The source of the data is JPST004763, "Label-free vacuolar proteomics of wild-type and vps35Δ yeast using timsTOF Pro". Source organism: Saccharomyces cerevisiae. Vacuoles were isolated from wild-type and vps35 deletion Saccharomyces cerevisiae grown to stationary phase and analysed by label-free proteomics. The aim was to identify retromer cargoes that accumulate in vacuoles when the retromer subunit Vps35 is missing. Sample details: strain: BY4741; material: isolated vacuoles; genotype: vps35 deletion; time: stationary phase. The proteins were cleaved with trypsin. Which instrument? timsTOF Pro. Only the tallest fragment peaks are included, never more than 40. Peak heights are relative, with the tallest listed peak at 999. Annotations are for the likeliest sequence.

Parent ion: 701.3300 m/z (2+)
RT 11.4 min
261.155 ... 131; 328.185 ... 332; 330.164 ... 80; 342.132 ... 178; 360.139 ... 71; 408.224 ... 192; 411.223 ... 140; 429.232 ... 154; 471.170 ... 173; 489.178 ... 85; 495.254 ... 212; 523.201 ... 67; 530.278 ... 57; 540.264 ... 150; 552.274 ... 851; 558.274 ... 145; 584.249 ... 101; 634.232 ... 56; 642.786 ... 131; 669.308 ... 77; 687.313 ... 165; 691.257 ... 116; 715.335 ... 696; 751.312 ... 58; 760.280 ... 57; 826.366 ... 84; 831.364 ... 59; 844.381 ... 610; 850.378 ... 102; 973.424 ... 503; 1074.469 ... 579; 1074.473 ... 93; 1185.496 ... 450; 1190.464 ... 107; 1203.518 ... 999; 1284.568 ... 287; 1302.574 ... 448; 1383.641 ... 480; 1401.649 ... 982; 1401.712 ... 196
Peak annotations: 261.155 y2 | 408.224 y3 | 495.254 y4 | 552.274 y5 | 715.335 y6 | 844.381 y7 | 973.424 y8 | 1074.473 y9 | 1203.518 y10 | 1302.574 y11 | 328.185 b3 | 429.232 b4 | 558.274 b5 | 687.313 b6 | 850.378 b7 | 826.366 y7-H2O | 1185.496 y10-H2O | 1284.568 y11-H2O | 642.786 y11-H2O^2+ | 411.223 b4-H2O | 540.264 b5-H2O | 669.308 b6-H2O | 530.278 a5 | 1401.649 prec | 330.164 internal VET | 360.139 internal ETE | 489.178 internal ETEE | 523.201 internal TEEY
Candidate: VVETEEYGSFNK (0.99)
Elemental formula: C62H92N14O23; Theoretical neutral mass: 1400.6460 Da; Share of listed intensity explained: 79%; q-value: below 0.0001; From protein: Vacuolar protein sorting-associated protein 33 (VPS33, P20795); Position in protein: 394-405; Organism: Saccharomyces cerevisiae; Measured neutral mass: 1400.645 Da; Stretches of unproven order: N11-K12